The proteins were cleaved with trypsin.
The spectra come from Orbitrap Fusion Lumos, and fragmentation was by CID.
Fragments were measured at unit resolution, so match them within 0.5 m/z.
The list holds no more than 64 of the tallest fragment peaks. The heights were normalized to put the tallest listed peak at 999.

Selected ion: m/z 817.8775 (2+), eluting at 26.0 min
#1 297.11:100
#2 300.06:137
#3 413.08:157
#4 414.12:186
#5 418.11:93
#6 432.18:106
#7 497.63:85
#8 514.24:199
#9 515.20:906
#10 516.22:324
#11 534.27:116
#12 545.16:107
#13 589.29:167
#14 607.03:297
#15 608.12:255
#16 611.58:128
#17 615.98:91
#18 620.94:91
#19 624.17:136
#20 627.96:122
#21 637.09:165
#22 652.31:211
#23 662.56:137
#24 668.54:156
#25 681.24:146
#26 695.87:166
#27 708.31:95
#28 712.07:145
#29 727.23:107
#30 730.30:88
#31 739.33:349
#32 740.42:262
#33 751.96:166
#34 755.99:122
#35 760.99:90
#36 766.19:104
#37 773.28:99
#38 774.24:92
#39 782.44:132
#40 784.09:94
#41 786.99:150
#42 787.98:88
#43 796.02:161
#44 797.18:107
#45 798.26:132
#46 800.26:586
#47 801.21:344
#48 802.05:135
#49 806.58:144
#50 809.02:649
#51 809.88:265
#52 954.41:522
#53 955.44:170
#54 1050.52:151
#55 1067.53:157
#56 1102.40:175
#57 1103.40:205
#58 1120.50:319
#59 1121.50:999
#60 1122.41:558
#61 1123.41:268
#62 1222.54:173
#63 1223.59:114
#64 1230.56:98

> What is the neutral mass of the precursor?
It is 1633.740 Da, since (m/z − 1.00728) × 2 gives that value.

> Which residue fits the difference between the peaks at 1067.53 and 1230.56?
Subtraction gives 163.03, which matches the residue mass of tyrosine (Y) (163.06).

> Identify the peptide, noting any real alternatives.
1) AFGEYLSQSHPENR | near certain

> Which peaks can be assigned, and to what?
418.11 y3; 515.20 y4; 652.31 y5; 739.33 y6; 954.41 y8; 1067.53 y9; 534.27 y9++; 1230.56 y10; 615.98 y10++; 782.44 y13++; 681.24 b6; 1120.50 b10; 1050.52 y9-NH3; 1102.40 b10-H2O; 1103.40 b10-NH3; 809.02 precursor-H2O++; 516.22 y4 isotope; 955.44 y8 isotope

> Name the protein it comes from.
NMDA receptor synaptonuclear signaling and neuronal migration factor (NSMF, Q6X4W1), residues 28 to 41.

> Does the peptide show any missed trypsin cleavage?
Zero missed sites.